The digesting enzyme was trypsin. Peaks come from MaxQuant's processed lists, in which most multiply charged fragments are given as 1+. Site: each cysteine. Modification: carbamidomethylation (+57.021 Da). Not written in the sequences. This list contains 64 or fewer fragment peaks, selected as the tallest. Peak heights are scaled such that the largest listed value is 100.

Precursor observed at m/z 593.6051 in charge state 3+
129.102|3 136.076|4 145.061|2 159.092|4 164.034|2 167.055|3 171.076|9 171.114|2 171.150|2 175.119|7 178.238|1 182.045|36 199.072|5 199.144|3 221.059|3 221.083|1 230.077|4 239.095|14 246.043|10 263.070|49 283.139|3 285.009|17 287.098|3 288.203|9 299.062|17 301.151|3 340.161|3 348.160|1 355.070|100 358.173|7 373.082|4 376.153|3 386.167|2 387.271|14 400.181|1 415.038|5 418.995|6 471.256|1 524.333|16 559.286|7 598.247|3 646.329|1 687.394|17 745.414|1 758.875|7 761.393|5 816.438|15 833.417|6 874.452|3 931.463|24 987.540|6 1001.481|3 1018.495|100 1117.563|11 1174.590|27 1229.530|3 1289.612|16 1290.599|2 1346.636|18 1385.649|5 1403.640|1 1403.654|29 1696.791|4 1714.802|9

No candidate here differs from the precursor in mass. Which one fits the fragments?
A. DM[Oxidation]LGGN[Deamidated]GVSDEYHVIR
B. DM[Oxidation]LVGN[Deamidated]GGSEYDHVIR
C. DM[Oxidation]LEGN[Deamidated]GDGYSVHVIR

DM[Oxidation]LGGN[Deamidated]GVSDEYHVIR, labeled A. Ion matches (b and y): 17 for A, 10 for B and 8 for C.

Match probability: 98%
Fragment matches:
175.119 → y1 +R
288.203 → y2 +I
387.271 → y3 +V
524.333 → y4 +H
687.394 → y5 +Y
816.438 → y6 +E
931.463 → y7 +D
1018.495 → y8 +S
1117.563 → y9 +V
559.286 → y9++
1174.590 → y10 +G
1289.612 → y11 +N[Deamidated]
1346.636 → y12 +G
1403.654 → y13 +G
758.875 → y14++ +L
263.070 → b2 +DM[Oxidation]
376.153 → b3 +L
1385.649 → y13-H2O
199.072 → b2-CH4SO
598.247 → b7-CH4SO
348.160 → a3
171.114 → int. LG
230.077 → int. GGN[Deamidated]
287.098 → int. GGN[Deamidated]G
136.076 → Y immonium